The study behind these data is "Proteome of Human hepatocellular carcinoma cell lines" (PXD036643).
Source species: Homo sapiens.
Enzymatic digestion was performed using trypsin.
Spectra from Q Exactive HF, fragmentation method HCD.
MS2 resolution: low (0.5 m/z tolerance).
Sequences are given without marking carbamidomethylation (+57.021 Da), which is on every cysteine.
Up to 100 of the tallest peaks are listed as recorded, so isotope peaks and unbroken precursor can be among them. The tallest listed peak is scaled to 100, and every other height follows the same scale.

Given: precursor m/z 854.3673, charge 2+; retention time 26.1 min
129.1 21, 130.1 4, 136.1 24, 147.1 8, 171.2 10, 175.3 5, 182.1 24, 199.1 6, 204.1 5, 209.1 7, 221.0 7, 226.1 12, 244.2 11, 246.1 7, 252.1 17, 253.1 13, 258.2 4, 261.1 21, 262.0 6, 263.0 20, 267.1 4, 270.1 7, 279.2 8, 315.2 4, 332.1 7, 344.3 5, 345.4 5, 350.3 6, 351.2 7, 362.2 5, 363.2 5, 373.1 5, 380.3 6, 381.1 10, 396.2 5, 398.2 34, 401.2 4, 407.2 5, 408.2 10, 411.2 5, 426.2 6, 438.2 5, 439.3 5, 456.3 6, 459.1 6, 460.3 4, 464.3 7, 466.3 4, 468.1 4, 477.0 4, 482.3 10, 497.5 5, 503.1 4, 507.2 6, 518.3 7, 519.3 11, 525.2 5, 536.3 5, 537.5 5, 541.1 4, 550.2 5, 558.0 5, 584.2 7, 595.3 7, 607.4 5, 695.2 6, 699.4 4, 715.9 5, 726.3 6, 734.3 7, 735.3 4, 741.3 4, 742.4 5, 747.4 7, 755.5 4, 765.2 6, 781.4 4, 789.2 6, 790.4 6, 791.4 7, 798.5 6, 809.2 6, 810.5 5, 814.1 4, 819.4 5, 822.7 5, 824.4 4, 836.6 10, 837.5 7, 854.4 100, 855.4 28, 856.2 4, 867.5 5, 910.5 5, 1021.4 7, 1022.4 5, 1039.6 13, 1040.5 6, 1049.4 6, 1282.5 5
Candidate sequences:
  DM[Oxidation]YDKEYYSVHNK 99%
PTMs: oxidation on M2; Theoretical neutral mass: 1706.7246 Da; Precursor error: -2.7 ppm; Share of listed intensity explained: 21%; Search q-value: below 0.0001; Source protein: Hepatocyte growth factor receptor (MET, P08581); Residues: 1228-1240; Taxon: Homo sapiens; Residues whose order the peaks leave open: D1-M2, Y8-V10
Ions assigned: 147.1 [y1], 261.1 [y2], 398.2 [y3], 747.4 [y6], 910.5 [y7], 1039.6 [y8], 263.0 [b2], 426.2 [b3], 541.1 [b4], 129.1 [y1-H2O], 381.1 [y3-NH3], 136.1 [imm. Y], 1040.5 [y8 iso1]